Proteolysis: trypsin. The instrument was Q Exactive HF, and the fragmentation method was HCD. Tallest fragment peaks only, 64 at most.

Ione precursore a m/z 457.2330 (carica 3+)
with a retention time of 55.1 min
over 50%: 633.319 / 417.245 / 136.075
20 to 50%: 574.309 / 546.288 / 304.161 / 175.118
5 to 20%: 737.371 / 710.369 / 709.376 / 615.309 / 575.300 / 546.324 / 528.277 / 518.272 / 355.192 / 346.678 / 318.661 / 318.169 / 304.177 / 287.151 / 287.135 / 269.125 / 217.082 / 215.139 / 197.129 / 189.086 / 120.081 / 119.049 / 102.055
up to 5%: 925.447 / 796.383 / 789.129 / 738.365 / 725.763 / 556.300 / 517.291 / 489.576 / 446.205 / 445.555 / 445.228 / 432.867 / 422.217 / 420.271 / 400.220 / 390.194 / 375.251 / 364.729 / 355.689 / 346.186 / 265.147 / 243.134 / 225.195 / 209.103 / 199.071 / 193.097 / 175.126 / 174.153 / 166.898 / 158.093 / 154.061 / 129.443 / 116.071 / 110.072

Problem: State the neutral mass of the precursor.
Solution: Neutral mass: 1368.677 Da; formula: (m/z − 1.00728) × 3.

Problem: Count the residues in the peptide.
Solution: Length: 11 residues.

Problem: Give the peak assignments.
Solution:
* 175.118 = y_1 +R
* 304.161 = y_2 +E
* 417.245 = y_3 +I
* 546.288 = y_4 +E
* 633.319 = y_5 +S
* 796.383 = y_6 +Y
* 304.177 = b_2 +FR
* 517.291 = b_4 +VN
* 574.309 = b_5 +G
* 737.371 = b_6 +Y
* 158.093 = y_1-NH3
* 287.135 = y_2-NH3
* 400.220 = y_3-NH3
* 528.277 = y_4-H2O
* 615.309 = y_5-H2O
* 287.151 = b_2-NH3
* 556.300 = b_5-H2O
* 375.251 = a_3
* 709.376 = a_6
* 189.086 = SE-CO internal
* 199.071 = SE-H2O internal
* 215.139 = EI-CO internal
* 217.082 = SE internal
* 243.134 = EI internal
* 102.055 = E immonium
* 120.081 = F immonium
* 136.075 = Y immonium

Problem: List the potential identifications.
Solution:
1) FRVNGYSEIER [0.99]

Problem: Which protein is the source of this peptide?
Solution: ATP synthase subunit b, chloroplastic (atpF, P56759, Arabidopsis thaliana), residues 95 to 105; number of other genes with the same peptide: 3.

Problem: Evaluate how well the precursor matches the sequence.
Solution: The calculated value is m/z 457.2335, and the resulting error is -1.1 ppm.

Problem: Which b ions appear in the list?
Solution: b2, b4, b5 and b6.